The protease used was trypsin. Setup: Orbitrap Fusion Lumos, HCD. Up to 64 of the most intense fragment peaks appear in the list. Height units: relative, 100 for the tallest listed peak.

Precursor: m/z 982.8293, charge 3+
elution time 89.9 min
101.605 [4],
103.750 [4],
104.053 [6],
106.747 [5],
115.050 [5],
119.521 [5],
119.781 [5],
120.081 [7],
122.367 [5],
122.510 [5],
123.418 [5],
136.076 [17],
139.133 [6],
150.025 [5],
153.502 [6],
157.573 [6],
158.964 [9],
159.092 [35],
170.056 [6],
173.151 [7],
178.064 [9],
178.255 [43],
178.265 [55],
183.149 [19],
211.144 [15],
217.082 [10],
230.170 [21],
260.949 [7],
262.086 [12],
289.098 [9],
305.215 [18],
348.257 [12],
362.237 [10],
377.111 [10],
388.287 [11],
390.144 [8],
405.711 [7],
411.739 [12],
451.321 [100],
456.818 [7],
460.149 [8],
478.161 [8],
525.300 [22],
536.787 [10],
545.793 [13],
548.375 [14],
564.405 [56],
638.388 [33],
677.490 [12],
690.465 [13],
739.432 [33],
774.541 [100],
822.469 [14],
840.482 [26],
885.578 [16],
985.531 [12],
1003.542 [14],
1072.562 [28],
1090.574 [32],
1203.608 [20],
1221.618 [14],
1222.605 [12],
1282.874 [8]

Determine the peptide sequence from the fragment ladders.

Since the precursor at m/z 982.8293 has charge 3+, its neutral mass is 2945.466 Da.

y-ion ladder, read starting at the C-terminus, from H2O plus a proton (19.018):
y1 451.321: +432.303 = K(+304.21)
y2 564.405: +113.084 = L/I
y3 677.490: +113.085 = L/I
y4 774.541: +97.051 = P
From the last y ion up to MH+: 2171.93 = residues left unassigned

Starting from a proton (1.007), the b series reads from the N-terminus:
b1 362.237: +361.230 = G with the terminal +304.21
b2 525.300: +163.063 = Y
b3 638.388: +113.088 = L/I
b4 739.432: +101.044 = T
b5 840.482: +101.050 = T
b6 1003.542: +163.060 = Y
b7 1090.574: +87.032 = S
b8 1221.618: +131.044 = M

The complement of y 774.541 lies 951.32 from b 1221.618: residues left unassigned

That gives (tmtpro)-GYLTTYSM<951.32>PLLK(tmtpro); these steps do not settle the rest. L = Leu or Ile.

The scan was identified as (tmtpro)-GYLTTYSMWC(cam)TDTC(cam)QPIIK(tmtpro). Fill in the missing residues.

WC(cam)TDTC(cam)Q accounts for the 951.32 gap (calc. 951.321).
The peptide's calculated mass is 2945.462 Da.

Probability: 99%
Peaks accounted for: 451.321 y1; 564.405 y2; 677.490 y3; 774.541 y4; 362.237 b1; 525.300 b2; 638.388 b3; 739.432 b4; 840.482 b5; 1003.542 b6; 1090.574 b7; 1221.618 b8; 885.578 y5-17; 822.469 b5-18; 985.531 b6-18; 1072.562 b7-18; 1203.608 b8-18; 183.149 PI-28 internal; 211.144 PI internal; 217.082 TD internal; 262.086 C(cam)T internal; 289.098 C(cam)Q internal; 377.111 C(cam)TD internal; 390.144 TC(cam)Q internal; 478.161 MWC(cam) internal; 104.053 immonium M; 136.076 immonium Y; 159.092 immonium W; 305.215 tag ion